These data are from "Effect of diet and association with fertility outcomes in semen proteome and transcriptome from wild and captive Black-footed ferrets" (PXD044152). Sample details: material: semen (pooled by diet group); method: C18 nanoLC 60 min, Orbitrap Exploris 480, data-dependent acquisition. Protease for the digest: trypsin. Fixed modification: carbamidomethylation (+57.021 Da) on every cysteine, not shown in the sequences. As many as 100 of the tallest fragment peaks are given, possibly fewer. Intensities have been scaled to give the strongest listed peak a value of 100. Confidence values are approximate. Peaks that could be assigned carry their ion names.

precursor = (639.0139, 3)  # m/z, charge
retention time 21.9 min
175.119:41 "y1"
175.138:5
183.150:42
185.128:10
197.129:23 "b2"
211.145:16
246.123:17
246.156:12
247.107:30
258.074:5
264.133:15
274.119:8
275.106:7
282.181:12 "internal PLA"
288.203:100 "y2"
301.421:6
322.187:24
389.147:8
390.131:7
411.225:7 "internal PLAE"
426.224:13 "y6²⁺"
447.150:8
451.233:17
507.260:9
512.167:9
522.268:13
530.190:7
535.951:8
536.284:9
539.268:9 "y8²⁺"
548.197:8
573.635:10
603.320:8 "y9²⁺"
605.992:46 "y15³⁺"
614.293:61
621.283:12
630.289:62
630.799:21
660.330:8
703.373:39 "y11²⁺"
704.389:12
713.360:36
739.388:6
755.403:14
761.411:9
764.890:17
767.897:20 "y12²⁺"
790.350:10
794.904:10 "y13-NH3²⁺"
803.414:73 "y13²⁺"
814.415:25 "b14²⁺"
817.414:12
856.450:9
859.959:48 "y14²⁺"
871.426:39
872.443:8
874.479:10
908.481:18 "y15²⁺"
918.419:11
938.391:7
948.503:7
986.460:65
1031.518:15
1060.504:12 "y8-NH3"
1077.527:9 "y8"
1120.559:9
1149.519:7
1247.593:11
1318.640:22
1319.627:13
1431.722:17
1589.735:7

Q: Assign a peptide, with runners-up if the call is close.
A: VPLAESLKPEYREDIR [99%]
Further peaks fit a co-eluting peptide: QYDGTVYEFR, charge 2, m/z 639.29; its peaks: y2 322.187, y3 451.233, y4 614.293, y5 713.360, y7 871.426, y8 986.460, y9 1149.519